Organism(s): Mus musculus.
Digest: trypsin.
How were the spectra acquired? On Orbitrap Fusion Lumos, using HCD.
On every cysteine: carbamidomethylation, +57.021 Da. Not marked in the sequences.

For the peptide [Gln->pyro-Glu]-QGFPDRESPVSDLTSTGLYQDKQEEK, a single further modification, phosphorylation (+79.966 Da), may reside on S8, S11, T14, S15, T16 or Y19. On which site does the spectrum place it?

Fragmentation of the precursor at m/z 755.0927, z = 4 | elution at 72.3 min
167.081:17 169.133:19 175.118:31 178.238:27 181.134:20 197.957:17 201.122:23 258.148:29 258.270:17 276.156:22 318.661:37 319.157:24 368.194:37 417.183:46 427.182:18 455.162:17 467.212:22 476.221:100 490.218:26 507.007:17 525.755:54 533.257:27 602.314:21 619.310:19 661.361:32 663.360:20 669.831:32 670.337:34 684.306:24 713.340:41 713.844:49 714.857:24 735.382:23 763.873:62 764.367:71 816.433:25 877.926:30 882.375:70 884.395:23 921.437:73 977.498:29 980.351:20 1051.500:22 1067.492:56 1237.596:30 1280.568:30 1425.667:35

y16^2+ at 921.437 and b8 at 980.351 can be matched with the modification on S8, but not with it on S11. Localization to S8 is in line with y13^2+ at 763.873, y15^2+ at 877.926 and y16^2+ at 921.437; localization to T14 is not. Evidence: y12^2+ at 713.340, y13^2+ at 763.873 and y16^2+ at 921.437. Fits S8. Does not fit S15. The peptide is [Gln->pyro-Glu]-QGFPDRES[Phospho]PVSDLTSTGLYQDKQEEK, with the modification on S8.

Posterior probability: 99%
Annotation:
- 276.156: y2
- 533.257: y4
- 661.361: y5
- 1067.492: y8
- 1237.596: y10
- 619.310: y10^2+
- 669.831: y11^2+
- 1425.667: y12
- 713.340: y12^2+
- 763.873: y13^2+
- 877.926: y15^2+
- 921.437: y16^2+
- 684.306: b6
- 980.351: b8
- 258.148: y2-18
- 882.375: b8-98
- 490.218: b9-98^2+
- 1280.568: b12-98
- 670.337: y11^2+ isotope
- 713.844: y12^2+ isotope
- 764.367: y13^2+ isotope